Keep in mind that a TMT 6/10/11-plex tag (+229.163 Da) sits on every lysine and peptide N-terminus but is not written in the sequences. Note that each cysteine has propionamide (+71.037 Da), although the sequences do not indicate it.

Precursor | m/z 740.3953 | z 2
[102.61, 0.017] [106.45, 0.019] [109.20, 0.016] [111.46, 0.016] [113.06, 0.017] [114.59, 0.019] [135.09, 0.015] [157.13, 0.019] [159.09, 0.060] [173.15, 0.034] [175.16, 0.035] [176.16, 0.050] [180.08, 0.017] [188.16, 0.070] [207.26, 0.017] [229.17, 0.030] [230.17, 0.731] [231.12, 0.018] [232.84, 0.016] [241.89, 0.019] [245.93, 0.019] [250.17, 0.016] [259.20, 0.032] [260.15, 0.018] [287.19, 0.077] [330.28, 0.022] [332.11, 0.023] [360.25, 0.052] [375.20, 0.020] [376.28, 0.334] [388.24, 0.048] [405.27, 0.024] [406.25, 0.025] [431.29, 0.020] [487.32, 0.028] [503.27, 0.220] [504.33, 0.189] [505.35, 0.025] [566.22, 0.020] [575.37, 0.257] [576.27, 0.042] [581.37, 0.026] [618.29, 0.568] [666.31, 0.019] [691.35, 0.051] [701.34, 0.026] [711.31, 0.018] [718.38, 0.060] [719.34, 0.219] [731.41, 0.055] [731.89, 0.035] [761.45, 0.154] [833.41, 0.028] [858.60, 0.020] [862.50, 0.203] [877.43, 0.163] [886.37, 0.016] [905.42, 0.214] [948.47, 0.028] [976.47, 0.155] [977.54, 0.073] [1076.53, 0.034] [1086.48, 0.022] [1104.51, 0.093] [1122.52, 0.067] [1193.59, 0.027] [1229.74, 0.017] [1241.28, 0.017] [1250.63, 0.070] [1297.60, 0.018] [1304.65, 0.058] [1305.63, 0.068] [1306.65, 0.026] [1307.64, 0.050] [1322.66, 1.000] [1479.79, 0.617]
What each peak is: W immonium (159.09), tag ion (230.17), a1+ (259.20), b1+ (287.19), a2+ (360.25), y1+ (376.28), b2+ (388.24), y2-NH3+ (487.32), b3+ (503.27), y2+ (504.33), y3+ (575.37), b4+ (618.29), a5+ (691.35), b5-H2O+ (701.34), b5+ (719.34), precursor-NH3++ (731.89), y4+ (761.45), y5+ (862.50), a6+ (877.43), b6+ (905.42), a7+ (948.47), b7+ (976.47), y6+ (977.54), a8+ (1076.53), b8+ (1104.51), y8+ (1193.59), precursor+ (1479.79)
Sequence: GTDDTWAQK (prob. 99%)
Modified residues: only the fixed ones | Bond coverage: 8 of 8 | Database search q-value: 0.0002 | Protein: Unconventional myosin-Va (Myo5a, Q99104) | Residues: 518-526 | Organism: Mus musculus | Measured neutral mass: 1478.776 Da | Order taken from the database: none

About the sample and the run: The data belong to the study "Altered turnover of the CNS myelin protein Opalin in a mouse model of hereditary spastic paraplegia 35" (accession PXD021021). Material from Mus musculus was analysed. Experimental condition: material: brain myelin; mixed conditions: wild type and FA2H knockout at 6, 13 and 17 months. Digest: trypsin. Note that the instrument was LTQ Orbitrap Velos. Peaks come from MaxQuant's processed lists, in which most multiply charged fragments are given as 1+.